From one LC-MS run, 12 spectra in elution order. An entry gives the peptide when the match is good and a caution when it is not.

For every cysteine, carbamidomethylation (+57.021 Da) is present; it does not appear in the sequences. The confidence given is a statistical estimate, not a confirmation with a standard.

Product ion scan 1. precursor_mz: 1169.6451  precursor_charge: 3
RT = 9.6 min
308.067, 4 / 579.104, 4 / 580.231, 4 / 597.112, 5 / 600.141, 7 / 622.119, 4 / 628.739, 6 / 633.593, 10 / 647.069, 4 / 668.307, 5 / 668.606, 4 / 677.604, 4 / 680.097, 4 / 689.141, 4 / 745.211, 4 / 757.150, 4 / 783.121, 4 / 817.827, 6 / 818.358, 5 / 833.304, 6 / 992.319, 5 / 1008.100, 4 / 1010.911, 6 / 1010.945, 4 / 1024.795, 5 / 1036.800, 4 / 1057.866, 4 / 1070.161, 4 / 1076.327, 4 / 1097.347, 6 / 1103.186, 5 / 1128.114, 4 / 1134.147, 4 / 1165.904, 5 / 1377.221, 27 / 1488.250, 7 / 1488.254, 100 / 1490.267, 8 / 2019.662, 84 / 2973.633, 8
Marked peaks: none made
Possible sequences: no confident match

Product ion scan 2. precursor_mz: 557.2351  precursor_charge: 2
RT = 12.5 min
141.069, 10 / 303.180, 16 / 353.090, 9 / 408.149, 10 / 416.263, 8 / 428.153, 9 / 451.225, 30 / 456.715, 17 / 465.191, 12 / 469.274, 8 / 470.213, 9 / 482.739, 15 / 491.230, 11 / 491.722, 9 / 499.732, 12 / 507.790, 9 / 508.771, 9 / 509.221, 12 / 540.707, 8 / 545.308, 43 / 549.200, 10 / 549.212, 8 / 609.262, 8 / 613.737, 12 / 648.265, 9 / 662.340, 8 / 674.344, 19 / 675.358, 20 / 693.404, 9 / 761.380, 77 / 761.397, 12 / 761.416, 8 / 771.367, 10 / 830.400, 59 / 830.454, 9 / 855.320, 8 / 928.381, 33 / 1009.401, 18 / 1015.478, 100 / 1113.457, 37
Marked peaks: {"y2 +QR": 303.180, "y3 +I": 416.263, "y4 +E": 545.308, "y5 +E": 674.344, "y6 +S": 761.380, "y7 +S(+79.97)": 928.381, "b3 +NAS(+79.97)": 353.090, "y7-H3PO4": 830.400, "y8-H3PO4++": 451.225, "precursor": 1113.457}
Possible sequences: {"NAS(+79.97)SEEIQR": "firm, 99%"}

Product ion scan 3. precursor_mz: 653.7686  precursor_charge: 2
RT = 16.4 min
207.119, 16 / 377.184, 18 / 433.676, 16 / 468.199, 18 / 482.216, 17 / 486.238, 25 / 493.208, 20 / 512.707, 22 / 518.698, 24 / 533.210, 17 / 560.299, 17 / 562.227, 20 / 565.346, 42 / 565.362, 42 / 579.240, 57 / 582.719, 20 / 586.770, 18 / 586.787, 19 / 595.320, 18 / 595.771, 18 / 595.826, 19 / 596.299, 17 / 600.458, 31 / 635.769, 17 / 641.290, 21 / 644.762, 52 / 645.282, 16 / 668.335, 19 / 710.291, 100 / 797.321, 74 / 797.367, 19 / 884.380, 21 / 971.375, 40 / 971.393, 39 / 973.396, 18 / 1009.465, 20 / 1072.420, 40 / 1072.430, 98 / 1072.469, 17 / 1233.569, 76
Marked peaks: {"y6": 710.291, "y7 +S": 797.321, "y9 +SS": 971.375, "y10 +T": 1072.430, "y8-H2O++": 433.676, "b6-H2O": 579.240, "precursor-H2O++": 644.762}
Possible sequences: {"SFTSSSPSS(+79.97)PSR": "tentative, 50%", "SFTSSSPSSPS(+79.97)R": "speculative, 25%", "SFTSSSPS(+79.97)SPSR": "speculative, 10%"}
These differ only in where the modification sits.

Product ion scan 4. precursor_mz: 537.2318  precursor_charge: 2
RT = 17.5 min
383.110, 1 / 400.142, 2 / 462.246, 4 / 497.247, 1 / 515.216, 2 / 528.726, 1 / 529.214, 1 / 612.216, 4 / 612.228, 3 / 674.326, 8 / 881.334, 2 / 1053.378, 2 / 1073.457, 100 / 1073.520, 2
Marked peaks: {"y3 +WTR": 462.246, "y5 +PD": 674.326, "b2 +Y(+79.97)R": 400.142, "b4 +PD": 612.216, "b2-NH3": 383.110, "b6-H2O": 881.334, "precursor-NH3++": 528.726, "precursor": 1073.457}
Possible sequences: {"Y(+79.97)RPDWTR": "good, 90%"}

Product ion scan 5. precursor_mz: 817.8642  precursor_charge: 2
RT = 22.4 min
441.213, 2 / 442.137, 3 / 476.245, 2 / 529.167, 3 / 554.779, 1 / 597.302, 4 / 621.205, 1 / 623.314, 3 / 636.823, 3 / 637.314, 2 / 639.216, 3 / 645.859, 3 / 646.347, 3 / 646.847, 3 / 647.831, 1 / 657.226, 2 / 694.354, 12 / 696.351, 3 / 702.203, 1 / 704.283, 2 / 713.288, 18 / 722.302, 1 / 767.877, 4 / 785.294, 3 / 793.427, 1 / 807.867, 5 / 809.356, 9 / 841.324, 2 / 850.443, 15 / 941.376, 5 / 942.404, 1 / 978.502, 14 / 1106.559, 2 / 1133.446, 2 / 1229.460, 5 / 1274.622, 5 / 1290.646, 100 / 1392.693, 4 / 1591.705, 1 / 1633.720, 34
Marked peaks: {"y5": 476.245, "y6 +F": 623.314, "y7 +A": 694.354, "y8 +V": 793.427, "y9 +G": 850.443, "y10 +Q": 978.502, "y11 +Q": 1106.559, "y12++ +S": 597.302, "y13 +P": 1290.646, "y14++ +T": 696.351, "b3 +Y(+79.97)TP": 442.137, "b4 +S": 529.167, "b5 +Q": 657.226, "b6 +Q": 785.294, "b8 +GV": 941.376, "y13-H2O++": 636.823, "y13-NH3++": 637.314, "b5-H2O": 639.216, "precursor-NH3++": 809.356, "PSQQ internal": 441.213}
Possible sequences: {"Y(+79.97)TPSQQGVAFNSGAK": "firm, 99%"}

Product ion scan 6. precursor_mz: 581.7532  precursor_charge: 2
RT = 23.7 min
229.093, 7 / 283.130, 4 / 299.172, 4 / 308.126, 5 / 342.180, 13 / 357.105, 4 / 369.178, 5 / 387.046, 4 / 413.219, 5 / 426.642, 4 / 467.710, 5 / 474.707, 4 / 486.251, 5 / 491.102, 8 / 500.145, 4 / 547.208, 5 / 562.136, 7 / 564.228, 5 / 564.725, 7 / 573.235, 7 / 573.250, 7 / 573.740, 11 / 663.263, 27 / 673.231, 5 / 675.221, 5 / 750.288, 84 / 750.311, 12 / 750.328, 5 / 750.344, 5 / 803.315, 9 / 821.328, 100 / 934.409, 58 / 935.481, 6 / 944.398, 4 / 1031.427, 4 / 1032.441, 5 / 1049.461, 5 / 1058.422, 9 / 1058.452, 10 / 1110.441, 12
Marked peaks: {"y4": 663.263, "y5 +S": 750.288, "y6 +A": 821.328, "y7 +L": 934.409, "y7++": 467.710, "b2 +NN": 229.093, "b3 +L": 342.180, "b4 +A": 413.219, "y6-H2O": 803.315, "y8-NH3": 1031.427, "precursor-NH3++": 573.235, "NLA internal": 299.172, "SCY(+79.97) internal": 491.102, "ASCY(+79.97) internal": 562.136}
Possible sequences: {"NNLASCY(+79.97)LK": "firm, 99%"}

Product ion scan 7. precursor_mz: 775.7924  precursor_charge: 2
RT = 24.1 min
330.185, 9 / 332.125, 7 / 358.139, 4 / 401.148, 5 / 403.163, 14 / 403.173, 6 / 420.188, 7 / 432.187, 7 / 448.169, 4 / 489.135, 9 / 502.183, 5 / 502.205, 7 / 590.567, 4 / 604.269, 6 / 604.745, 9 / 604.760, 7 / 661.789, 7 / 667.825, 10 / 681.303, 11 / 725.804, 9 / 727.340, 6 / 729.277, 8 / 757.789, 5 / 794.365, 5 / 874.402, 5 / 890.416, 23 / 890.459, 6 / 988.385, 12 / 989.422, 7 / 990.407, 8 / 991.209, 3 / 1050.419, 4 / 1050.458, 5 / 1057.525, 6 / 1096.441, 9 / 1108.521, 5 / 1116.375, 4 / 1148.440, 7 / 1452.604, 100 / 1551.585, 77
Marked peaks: {"y7": 988.385, "y8 +C": 1148.440, "b3 +(-17.03)-QGY": 332.125, "b4 +A": 403.163, "y7-H3PO4": 890.416, "y8-H3PO4": 1050.458}
Possible sequences: {"(-17.03)-QGYACPYYHNS(+79.97)K": "good, 90%"}

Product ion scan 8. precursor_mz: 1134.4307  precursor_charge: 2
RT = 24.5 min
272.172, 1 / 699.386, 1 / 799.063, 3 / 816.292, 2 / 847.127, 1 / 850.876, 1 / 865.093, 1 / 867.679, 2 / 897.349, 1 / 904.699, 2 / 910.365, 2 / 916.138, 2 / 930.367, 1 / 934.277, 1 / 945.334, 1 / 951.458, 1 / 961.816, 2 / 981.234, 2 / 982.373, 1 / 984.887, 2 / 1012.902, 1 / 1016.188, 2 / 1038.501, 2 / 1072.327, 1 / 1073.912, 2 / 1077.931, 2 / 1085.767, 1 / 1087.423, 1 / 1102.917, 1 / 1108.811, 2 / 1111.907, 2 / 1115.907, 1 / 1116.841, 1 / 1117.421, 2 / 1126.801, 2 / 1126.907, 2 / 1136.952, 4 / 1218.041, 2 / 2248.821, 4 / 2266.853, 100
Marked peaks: none made
Possible sequences: no reliable match

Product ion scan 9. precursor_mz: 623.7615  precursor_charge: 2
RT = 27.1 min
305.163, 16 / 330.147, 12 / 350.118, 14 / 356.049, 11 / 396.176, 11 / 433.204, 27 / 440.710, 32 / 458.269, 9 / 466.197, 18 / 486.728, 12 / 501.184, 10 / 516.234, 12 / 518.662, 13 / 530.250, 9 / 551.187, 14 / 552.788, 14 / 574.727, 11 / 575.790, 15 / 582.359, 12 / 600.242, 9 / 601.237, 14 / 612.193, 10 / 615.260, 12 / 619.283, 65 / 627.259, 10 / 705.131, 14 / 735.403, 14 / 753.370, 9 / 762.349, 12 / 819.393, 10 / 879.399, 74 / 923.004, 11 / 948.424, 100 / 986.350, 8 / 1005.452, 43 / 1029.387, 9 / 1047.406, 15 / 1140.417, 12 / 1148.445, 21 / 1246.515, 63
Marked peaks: {"y3 +EER": 433.204, "y4 +W": 619.283, "y6 +PY": 879.399, "y7-H3PO4": 948.424, "y7-NH3": 1029.387, "precursor": 1246.515}
Possible sequences: {"VTS(+79.97)PYWEER": "good, 95%", "VT(+79.97)SPYWEER": "speculative, 5%"}
These differ only in where the modification sits.

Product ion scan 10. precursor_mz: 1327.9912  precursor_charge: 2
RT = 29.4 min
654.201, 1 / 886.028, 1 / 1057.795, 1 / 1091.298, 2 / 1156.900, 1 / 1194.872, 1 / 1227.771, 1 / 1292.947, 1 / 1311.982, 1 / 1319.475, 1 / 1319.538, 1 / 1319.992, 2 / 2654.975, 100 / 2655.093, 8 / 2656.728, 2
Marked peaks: {"y14": 1319.538, "precursor-NH3++": 1319.475, "precursor": 2654.975}
Possible sequences: {"GFGDGY(+79.97)NGYGGGPGGGNFGGS(+79.97)PGYGGGR": "speculative, 15%", "GFGDGY(+79.97)NGY(+79.97)GGGPGGGNFGGSPGYGGGR": "speculative, 15%", "GFGDGYNGY(+79.97)GGGPGGGNFGGS(+79.97)PGYGGGR": "speculative, 15%", "GFGDGY(+79.97)NGYGGGPGGGNFGGSPGY(+79.97)GGGR": "speculative, 5%", "none of these": "tentative, 50%"}
These differ only in where the modification sits.

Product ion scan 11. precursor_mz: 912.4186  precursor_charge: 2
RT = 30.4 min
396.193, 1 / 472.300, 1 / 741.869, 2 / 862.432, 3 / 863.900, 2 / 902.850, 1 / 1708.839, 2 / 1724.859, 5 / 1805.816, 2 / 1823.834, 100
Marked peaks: none made
Possible sequences: no reliable match

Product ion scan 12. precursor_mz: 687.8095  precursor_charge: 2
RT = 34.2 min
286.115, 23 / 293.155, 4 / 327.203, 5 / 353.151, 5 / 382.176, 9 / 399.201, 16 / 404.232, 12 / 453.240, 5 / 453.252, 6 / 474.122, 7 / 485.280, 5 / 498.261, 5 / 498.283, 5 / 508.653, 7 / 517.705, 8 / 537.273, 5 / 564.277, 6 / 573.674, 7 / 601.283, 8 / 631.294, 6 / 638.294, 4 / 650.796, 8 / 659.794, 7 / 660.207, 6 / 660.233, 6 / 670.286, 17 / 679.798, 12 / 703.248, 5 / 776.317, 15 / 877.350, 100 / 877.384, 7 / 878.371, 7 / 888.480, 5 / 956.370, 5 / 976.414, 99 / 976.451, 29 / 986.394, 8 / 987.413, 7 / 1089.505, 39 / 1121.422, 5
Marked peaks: {"y3 +WAK": 404.232, "y6 +TY(+79.97)E": 877.350, "y7 +V": 976.414, "y8 +I": 1089.505, "b3 +GNN": 286.115, "b4 +I": 399.201, "b5 +V": 498.261, "b4-NH3": 382.176, "NIV internal": 327.203, "TY(+79.97)EW internal": 660.207}
Possible sequences: {"GNNIVTY(+79.97)EWAK": "good, 90%"}

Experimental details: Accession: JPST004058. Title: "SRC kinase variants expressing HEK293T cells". The sample comes from Homo sapiens. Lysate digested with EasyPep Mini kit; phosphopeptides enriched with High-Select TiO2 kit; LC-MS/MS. Experimental condition: strain: HEK293T; material: cell lysate; extract: TiO2 phosphopeptide enrichment. The sample was digested using trypsin.